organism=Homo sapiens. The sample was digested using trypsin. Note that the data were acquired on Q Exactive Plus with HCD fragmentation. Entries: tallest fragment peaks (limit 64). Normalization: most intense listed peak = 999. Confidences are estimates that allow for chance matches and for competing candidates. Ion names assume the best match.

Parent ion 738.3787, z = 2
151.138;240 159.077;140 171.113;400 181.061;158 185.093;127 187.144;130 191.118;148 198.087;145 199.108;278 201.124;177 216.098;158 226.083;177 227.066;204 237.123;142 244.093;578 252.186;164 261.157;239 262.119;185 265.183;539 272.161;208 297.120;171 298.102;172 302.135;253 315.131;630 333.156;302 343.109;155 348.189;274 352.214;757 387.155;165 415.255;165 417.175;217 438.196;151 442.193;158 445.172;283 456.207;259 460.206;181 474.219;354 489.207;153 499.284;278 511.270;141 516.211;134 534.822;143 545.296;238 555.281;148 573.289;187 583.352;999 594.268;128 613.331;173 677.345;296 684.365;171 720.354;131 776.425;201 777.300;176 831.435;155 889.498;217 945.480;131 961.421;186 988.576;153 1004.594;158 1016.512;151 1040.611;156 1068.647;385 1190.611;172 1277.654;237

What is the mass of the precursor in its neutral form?
1474.743 Da = 2 × (m/z − 1.00728).

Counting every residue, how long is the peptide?
13 residues in total.

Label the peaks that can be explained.
151.14 -> y1 +K[Label:2H(4)], 252.19 -> y2 +T, 415.26 -> y3 +Y, 677.35 -> y5 +FD, 776.43 -> y6 +V, 889.50 -> y7 +L, 988.58 -> y8 +V, 1190.61 -> y10 +SD, 1277.65 -> y11 +S, 199.11 -> b2 +TP, 171.11 -> a2

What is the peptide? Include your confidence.
1) TPSSDVLVFDYTK[Label:2H(4)], confident, 99%